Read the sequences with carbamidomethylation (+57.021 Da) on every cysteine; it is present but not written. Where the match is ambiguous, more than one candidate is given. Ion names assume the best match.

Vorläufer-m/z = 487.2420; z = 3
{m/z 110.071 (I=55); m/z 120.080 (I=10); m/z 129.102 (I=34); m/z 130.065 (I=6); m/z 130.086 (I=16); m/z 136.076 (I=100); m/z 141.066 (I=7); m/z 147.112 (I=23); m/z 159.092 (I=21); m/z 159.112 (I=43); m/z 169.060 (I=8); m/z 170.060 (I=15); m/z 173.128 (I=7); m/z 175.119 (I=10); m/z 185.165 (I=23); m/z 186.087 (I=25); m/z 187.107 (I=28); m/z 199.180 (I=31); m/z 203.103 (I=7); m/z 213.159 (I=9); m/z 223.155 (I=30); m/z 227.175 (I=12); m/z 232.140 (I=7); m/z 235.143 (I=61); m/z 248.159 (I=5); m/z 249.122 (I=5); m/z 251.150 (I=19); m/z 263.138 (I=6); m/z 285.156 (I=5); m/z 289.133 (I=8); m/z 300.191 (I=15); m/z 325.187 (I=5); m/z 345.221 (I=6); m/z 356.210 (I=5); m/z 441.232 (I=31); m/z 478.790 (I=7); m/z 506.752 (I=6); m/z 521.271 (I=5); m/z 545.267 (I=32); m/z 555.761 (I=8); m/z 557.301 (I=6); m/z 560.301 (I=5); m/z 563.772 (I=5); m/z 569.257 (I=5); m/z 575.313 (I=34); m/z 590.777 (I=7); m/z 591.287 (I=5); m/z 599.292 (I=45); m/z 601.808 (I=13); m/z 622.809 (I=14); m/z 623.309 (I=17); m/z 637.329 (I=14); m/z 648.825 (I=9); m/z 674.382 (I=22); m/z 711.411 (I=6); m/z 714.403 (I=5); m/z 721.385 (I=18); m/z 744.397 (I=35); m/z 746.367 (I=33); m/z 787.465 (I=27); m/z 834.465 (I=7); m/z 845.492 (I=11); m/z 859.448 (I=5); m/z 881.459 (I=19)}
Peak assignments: 110.071 imm H, 136.076 imm Y, 175.119 y1, 232.140 y2, 235.143 a2, 263.138 b2, 285.156 internal VAN, 345.221 y3, 441.232 y8++, 506.752 y9++, 563.772 y10++, 590.777 y11-NH3++, 599.292 y11++, 648.825 y12++, 744.397 y7, 881.459 y8
Proposed peptide: YVANMHGNEVIGR
Confidence in the match: 0.99
Chemical formula: C62H98N20O19S | Calculated mass: 1458.7038 Da | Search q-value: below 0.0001 | From protein: Peptidase M14 domain-containing protein (NEZAVI_LOCUS4212, A0A9P0E9Z7) | Precursor neutral mass: 1458.704 Da | Residues whose order the peaks leave open: G7-V10

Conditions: The sample was sourced from Nezara viridula. Experimental condition: material: salivary glands; sex and stage: mature female; extract: soluble protein extract, trypsin digest. Protease: trypsin. Measurements were performed with Q Exactive Plus as the instrument.